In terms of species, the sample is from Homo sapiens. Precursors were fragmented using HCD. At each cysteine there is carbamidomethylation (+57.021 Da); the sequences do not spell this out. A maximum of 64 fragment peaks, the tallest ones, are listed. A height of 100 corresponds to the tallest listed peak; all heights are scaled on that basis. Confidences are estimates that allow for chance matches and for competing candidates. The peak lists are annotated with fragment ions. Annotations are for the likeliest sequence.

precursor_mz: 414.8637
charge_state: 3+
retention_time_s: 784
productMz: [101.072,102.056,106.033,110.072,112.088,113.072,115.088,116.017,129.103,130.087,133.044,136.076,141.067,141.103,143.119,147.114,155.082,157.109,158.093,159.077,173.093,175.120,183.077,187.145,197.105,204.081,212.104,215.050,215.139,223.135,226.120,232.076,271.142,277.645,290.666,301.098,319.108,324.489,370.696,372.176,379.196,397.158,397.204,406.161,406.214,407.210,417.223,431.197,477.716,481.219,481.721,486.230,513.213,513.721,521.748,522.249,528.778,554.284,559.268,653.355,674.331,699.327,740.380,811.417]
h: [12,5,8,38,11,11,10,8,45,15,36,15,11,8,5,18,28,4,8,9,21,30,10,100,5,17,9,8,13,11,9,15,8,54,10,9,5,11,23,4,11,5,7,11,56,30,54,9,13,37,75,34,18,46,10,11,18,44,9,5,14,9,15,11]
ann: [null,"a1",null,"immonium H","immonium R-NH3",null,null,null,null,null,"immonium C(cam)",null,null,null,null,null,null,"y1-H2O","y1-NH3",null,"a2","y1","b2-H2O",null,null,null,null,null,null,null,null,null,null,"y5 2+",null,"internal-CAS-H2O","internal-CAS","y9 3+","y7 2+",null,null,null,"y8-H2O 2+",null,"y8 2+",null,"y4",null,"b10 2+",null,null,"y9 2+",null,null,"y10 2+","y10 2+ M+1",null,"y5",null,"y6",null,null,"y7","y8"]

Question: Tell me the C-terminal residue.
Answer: Arginine, R.

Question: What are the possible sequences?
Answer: EAACASVHGANR
Confidence: 0.99